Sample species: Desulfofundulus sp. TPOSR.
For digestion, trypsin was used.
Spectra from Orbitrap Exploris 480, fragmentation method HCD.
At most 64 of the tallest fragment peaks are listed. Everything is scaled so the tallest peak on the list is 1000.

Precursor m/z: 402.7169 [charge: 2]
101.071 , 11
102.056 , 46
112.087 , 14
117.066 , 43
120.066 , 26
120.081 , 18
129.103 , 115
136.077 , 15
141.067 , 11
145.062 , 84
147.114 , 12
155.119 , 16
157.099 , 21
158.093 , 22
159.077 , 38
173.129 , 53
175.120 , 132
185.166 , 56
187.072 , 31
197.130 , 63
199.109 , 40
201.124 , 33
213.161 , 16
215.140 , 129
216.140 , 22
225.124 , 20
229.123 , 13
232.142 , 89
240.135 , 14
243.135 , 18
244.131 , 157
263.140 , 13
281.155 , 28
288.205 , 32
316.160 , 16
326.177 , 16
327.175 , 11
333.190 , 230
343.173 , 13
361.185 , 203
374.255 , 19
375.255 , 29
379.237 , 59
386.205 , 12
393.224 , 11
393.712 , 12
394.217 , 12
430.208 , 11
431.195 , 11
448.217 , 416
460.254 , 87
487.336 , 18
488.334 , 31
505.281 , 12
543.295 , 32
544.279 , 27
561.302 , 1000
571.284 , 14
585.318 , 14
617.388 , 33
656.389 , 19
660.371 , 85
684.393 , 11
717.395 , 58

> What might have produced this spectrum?
SGVLDSAR
Confidence in the match: 99%

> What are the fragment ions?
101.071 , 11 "none"
102.056 , 46 "none"
112.087 , 14 "R-NH3 immonium"
117.066 , 43 "a2"
120.066 , 26 "none"
120.081 , 18 "none"
129.103 , 115 "internal-GV-CO"
136.077 , 15 "none"
141.067 , 11 "internal-SA-H2O"
145.062 , 84 "b2"
147.114 , 12 "none"
155.119 , 16 "none"
157.099 , 21 "internal-GV"
158.093 , 22 "y1-NH3"
159.077 , 38 "internal-SA"
173.129 , 53 "none"
175.120 , 132 "y1"
185.166 , 56 "internal-VL-CO"
187.072 , 31 "none"
197.130 , 63 "none"
199.109 , 40 "none"
201.124 , 33 "none"
213.161 , 16 "internal-VL"
215.140 , 129 "none"
216.140 , 22 "none"
225.124 , 20 "none"
229.123 , 13 "none"
232.142 , 89 "none"
240.135 , 14 "none"
243.135 , 18 "none"
244.131 , 157 "b3"
263.140 , 13 "none"
281.155 , 28 "y5++"
288.205 , 32 "none"
316.160 , 16 "y3-NH3"
326.177 , 16 "none"
327.175 , 11 "none"
333.190 , 230 "y3"
343.173 , 13 "none"
361.185 , 203 "none"
374.255 , 19 "none"
375.255 , 29 "none"
379.237 , 59 "none"
386.205 , 12 "none"
393.224 , 11 "none"
393.712 , 12 "p-H2O++"
394.217 , 12 "p-H2O++ isotope"
430.208 , 11 "y4-H2O"
431.195 , 11 "y4-NH3"
448.217 , 416 "y4"
460.254 , 87 "none"
487.336 , 18 "none"
488.334 , 31 "none"
505.281 , 12 "none"
543.295 , 32 "y5-H2O"
544.279 , 27 "y5-NH3"
561.302 , 1000 "y5"
571.284 , 14 "none"
585.318 , 14 "none"
617.388 , 33 "none"
656.389 , 19 "none"
660.371 , 85 "y6"
684.393 , 11 "none"
717.395 , 58 "y7"

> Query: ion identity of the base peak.
m/z 561.302 = y5; the last 5 residues (LDSAR), charge 1+.